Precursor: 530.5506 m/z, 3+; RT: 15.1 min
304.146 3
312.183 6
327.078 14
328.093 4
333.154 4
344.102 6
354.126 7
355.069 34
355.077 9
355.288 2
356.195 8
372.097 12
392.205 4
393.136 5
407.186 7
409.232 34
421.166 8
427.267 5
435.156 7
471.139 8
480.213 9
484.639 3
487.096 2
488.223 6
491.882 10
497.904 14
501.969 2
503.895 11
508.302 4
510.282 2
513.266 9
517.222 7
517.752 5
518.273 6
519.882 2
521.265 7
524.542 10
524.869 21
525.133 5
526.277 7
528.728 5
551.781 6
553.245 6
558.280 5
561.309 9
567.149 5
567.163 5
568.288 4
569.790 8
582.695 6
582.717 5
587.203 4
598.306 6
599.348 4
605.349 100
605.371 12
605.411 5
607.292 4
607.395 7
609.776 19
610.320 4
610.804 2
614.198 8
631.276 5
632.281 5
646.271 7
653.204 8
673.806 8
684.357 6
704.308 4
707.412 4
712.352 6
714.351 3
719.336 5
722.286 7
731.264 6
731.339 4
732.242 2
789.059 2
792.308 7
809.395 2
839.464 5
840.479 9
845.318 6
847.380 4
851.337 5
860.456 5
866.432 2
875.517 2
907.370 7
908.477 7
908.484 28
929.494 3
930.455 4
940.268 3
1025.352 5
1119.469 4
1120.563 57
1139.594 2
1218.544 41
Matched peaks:
* 312.183 = y2 +HR
* 409.232 = y3 +P
* 508.302 = y4 +V
* 605.349 = y5 +P
* 839.464 = y7 +PH
* 1218.544 = y10 +PDS[Phospho]
* 609.776 = y10²⁺
* 372.097 = b2 +QY[Phospho]
* 392.205 = y3-NH3
* 908.484 = y8-H3PO4
* 1120.563 = y10-H3PO4
* 722.286 = y11-H2O²⁺
* 355.069 = b2-NH3
* 567.149 = b4-NH3
* 653.204 = b5-H3PO4
* 484.639 = b7-NH3²⁺
* 582.695 = b9-NH3²⁺
* 344.102 = a2
* 524.542 = precursor-H2O³⁺
* 524.869 = precursor-NH3³⁺
* 614.198 = internal PDS[Phospho]PH
Match: QY[Phospho]PDS[Phospho]PHPVPHR, confident
Molecular formula: C64H94N20O24P2 | Calculated monoisotopic mass: 1588.6225 Da | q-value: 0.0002 | Source protein: Regulation of nuclear pre-mRNA domain-containing protein 2 (RPRD2, Q5VT52) | Residues: 961-972 | Protein's organism: Homo sapiens | Order not shown by the fragments: Q1-Y2, P3-S5, P6-H7, H11-R12

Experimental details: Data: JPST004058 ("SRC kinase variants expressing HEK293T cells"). The sample was obtained from Homo sapiens. Recorded for this sample: strain: HEK293T; material: cell lysate; extract: TiO2 phosphopeptide enrichment. Proteins were subjected to digestion with trypsin.